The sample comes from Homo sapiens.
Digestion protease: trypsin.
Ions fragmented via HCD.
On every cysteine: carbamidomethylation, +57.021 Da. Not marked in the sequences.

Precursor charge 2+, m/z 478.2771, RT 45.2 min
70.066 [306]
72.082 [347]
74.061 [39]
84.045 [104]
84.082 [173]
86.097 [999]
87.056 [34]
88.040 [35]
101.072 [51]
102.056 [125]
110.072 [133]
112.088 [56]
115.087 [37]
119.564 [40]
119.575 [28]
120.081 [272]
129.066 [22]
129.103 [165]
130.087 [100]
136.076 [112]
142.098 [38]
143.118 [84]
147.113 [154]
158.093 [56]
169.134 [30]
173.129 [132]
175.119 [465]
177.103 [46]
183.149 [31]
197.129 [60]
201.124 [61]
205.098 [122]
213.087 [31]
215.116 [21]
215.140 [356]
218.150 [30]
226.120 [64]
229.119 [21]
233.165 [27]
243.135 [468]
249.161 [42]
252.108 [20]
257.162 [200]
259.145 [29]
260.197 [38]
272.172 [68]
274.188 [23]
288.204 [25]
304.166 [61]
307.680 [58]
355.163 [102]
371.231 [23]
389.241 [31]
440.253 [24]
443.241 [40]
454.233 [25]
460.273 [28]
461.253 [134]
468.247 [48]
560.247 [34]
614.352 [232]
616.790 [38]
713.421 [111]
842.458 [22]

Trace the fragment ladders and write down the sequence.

Precursor (2+) at m/z 478.2771: neutral mass 954.540 Da.

y ladder, starting at 19.018 for water plus a proton, read from the C-terminus:
y1 147.113: +128.095 = K
y2 260.197: +113.084 = L/I
y3 389.241: +129.044 = E
y5 614.352: +225.111 = a gap consistent with P + Q
y6 713.421: +99.069 = V
y7 842.458: +129.037 = E
Going from the last y ion to the whole peptide (MH+): 113.09 = L/I

The steps fix LEV[225.111 Da]ELK, where a mass stands for residues that they leave open. I and L are not distinguished.

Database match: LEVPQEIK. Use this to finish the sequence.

225.111 Da is PQ, whose residues add up to 225.111.
Its calculated mass is 954.539 Da, and the precursor gives 954.540.

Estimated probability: 0.99
Annotation:
y1 147.11
y2 260.20
y3 389.24
y5 614.35
y5^2 307.68
y6 713.42
y7 842.46
b2 243.14
y1-H2O 129.10
y1-NH3 130.09
y3-H2O 371.23
a2 215.14
internal VP-CO 169.13
internal VP 197.13
internal EV-CO 201.12
internal PQ 226.12
internal EV 229.12
internal PQE 355.16
internal EVPQ 454.23
internal PQEI 468.25
immonium P 70.07
immonium V 72.08
immonium E-H2O 84.05
immonium K-NH3 84.08
immonium L/I 86.10
immonium Q 101.07
immonium E 102.06